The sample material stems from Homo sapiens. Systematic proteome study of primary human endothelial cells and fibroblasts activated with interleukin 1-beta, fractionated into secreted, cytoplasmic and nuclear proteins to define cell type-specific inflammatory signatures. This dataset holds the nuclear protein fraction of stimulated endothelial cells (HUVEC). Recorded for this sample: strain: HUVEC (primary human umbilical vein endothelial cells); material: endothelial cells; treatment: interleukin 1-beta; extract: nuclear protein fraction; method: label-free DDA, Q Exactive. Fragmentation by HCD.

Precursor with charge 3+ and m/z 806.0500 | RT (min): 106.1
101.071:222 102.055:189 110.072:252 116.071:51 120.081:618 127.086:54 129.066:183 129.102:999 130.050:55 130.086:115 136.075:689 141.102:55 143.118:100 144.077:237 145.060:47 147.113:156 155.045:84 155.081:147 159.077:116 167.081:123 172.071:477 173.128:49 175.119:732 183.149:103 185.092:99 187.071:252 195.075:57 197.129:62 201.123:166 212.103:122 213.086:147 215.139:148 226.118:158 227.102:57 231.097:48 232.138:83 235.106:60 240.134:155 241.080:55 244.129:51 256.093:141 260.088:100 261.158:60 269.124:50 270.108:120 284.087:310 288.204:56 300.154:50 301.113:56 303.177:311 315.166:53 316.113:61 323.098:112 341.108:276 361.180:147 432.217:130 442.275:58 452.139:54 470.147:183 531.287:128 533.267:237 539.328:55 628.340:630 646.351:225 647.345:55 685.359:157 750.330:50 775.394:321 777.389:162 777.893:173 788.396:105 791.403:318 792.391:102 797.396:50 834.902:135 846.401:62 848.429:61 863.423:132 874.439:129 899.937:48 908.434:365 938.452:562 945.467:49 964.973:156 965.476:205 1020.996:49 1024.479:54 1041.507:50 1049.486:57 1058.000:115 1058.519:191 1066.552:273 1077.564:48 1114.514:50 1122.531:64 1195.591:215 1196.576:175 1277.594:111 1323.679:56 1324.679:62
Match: (carb)-QEGEIFDTEKEKYEITEQR as its M+1 isotope
How sure: good
Intensity explained: 59%
Bond coverage: 16 of 18
From protein: Large ribosomal subunit protein eL6 (RPL6, Q02878)
Location: 228-246
Species: Homo sapiens
Neutral mass: 2415.128 Da (M+1 peak)
Peak annotations:
imm(Q): 101.071
imm(E): 102.055
imm(F): 120.081
imm(Y): 136.075
a1: 144.077
internal EG-28: 159.077
b1: 172.071
y1: 175.119
internal EG: 187.071
internal IT-18: 197.129
internal TE-18: 213.086
internal IT: 215.139
internal TE: 231.097
internal IF: 261.158
b2-17: 284.087
internal GEI: 300.154
b2: 301.113
y2: 303.177
y5-17^2: 315.166
internal EGE: 316.113
b3-17: 341.108
y3: 432.217
b4-17: 470.147
y4: 533.267
y5-18: 628.340
y5: 646.351
y6: 775.394
y12^2: 777.389
y12^2 13C: 777.893
y13^2: 834.902
y14-17^2: 899.937
y14^2: 908.434
y7: 938.452
y15^2: 964.973
y15^2 13C: 965.476
y16-17^2: 1020.996
y17-17^2: 1049.486
y17^2: 1058.000
y8: 1066.552
y18^2: 1122.531
y9: 1195.591
y10: 1323.679
y10 13C: 1324.679